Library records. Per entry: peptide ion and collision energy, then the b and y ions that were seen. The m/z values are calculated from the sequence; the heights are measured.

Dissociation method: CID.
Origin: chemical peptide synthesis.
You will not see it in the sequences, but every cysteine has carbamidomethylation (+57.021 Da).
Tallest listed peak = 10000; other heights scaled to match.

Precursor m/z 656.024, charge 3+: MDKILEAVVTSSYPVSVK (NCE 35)
244.631|167 (b4++)
246.181|333 (y2)
333.213|833 (y3)
346.703|167 (y6++)
365.694|167 (b6++)
375.170|500 (b3)
401.212|500 (b7++)
432.282|167 (y4)
433.735|333 (y8++)
450.747|3501 (b8++)
484.258|4666 (y9++)
488.254|500 (b4)
500.281|6001 (b9++)
529.334|7998 (y5)
533.793|2500 (y10++)
550.805|4500 (b10++)
583.327|833 (y11++)
594.321|2500 (b11++)
601.338|833 (b5)
618.845|667 (y12++)
637.837|6001 (b12++)
692.398|10000 (y6)
719.368|2500 (b13++)
730.380|1166 (b6)
767.895|500 (b14++)
779.430|8335 (y7)
796.451|167 (y15++)
801.417|2167 (b7)
817.429|1666 (b15++)
860.498|333 (y16++)
860.945|1166 (b16++)
866.462|7500 (y8)
900.486|5669 (b8)
910.479|2333 (b17++)
918.012|333 (y17++)
967.509|7168 (y9)
999.554|3000 (b9)
1066.578|1500 (y10)
1100.602|500 (b10)

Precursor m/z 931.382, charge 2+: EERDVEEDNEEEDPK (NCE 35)
488.235|200 (y4)
530.221|200 (b4)
617.278|300 (y5)
758.332|300 (b6)
802.340|600 (y13++)
860.363|1200 (y7)
866.861|1200 (y14++)
887.374|200 (b7)
975.390|200 (y8)
1002.401|1300 (b8)
1104.433|300 (y9)
1116.444|100 (b9)
1233.475|100 (y10)
1245.487|400 (b10)
1332.544|300 (y11)
1374.529|400 (b11)
1503.572|400 (b12)
1618.599|10000 (b13)

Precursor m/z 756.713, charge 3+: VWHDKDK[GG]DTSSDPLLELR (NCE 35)
286.155|900 (b2)
288.203|1000 (y2)
370.737|600 (y6++)
417.246|800 (y3)
423.214|1200 (b3)
428.250|400 (y7++)
512.254|900 (b7++)
515.282|300 (y9++)
530.330|900 (y4)
538.241|1100 (b4)
565.806|400 (y10++)
569.767|2200 (b8++)
620.291|1500 (b9++)
623.320|500 (y11++)
643.414|1400 (y5)
663.807|3601 (b10++)
666.336|600 (b5)
707.323|2500 (b11++)
740.466|10000 (y6)
744.389|3000 (y12++)
764.837|300 (b12++)
781.363|800 (b6)
801.902|300 (y13++)
813.363|500 (b13++)
855.493|2400 (y7)
865.950|900 (y14++)
869.905|600 (b14++)
923.463|2900 (y15++)
926.447|900 (b15++)
942.525|2400 (y8)
990.969|2700 (b16++)
991.993|8101 (y16++)
1023.501|400 (b7)
1029.557|2000 (y9)
1047.510|600 (b17++)
1085.032|200 (y17++)
1130.605|1400 (y10)
1138.528|500 (b8)
1245.632|400 (y11)
1487.770|100 (y12)
1528.666|200 (b12)

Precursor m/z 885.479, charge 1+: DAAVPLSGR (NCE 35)
529.309|800 (y5)
628.378|200 (y6)
699.415|300 (y7)
770.452|10000 (y8)

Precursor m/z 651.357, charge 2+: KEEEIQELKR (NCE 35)
258.145|698 (b2)
303.214|698 (y2)
379.190|233 (b6++)
387.187|930 (b3)
393.745|465 (y6++)
416.298|1628 (y3)
443.711|465 (b7++)
458.267|698 (y7++)
500.253|465 (b8++)
516.230|698 (b4)
522.788|2094 (y8++)
545.341|1628 (y4)
564.301|1163 (b9++)
587.309|10000 (y9++)
629.314|6279 (b5)
673.399|2791 (y5)
757.373|930 (b6)
786.483|3489 (y6)
886.415|1395 (b7)
915.526|2791 (y7)
999.499|1860 (b8)
1044.568|5581 (y8)
1127.594|3022 (b9)
1173.611|5815 (y9)

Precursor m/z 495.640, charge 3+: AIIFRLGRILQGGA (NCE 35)
185.128|1000 (b2)
204.098|875 (y3)
298.213|250 (b3)
332.156|1500 (y4)
357.716|250 (y7++)
386.227|125 (y8++)
442.769|250 (y9++)
445.281|250 (b4)
464.298|375 (b8++)
520.840|500 (b9++)
558.325|125 (y6)
577.382|4126 (b10++)
594.354|2876 (y11++)
601.382|250 (b5)
641.411|6250 (b11++)
650.896|10000 (y12++)
669.922|2500 (b12++)
698.433|6377 (b13++)
707.438|375 (y13++)
771.447|250 (y8)

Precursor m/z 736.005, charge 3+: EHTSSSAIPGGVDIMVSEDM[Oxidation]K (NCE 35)
294.148|200 (y2)
407.190|100 (b8++)
409.175|500 (y3)
484.228|100 (b10++)
512.738|100 (b11++)
538.218|1500 (y4)
562.273|400 (b12++)
619.786|800 (b13++)
625.250|2700 (y5)
676.328|2100 (b14++)
697.321|10000 (y13++)
700.290|700 (b7)
724.318|1801 (y6)
741.848|200 (b15++)
753.863|200 (y14++)
789.381|200 (y15++)
791.383|3999 (b16++)
813.374|5000 (b8)
834.898|2700 (b17++)
855.359|1400 (y7)
899.420|1200 (b18++)
956.933|300 (b19++)
968.443|300 (y8)
970.453|100 (y19++)
1030.451|900 (b20++)
1083.470|700 (y9)
1123.538|100 (b12)
1238.565|100 (b13)
1393.634|400 (y13)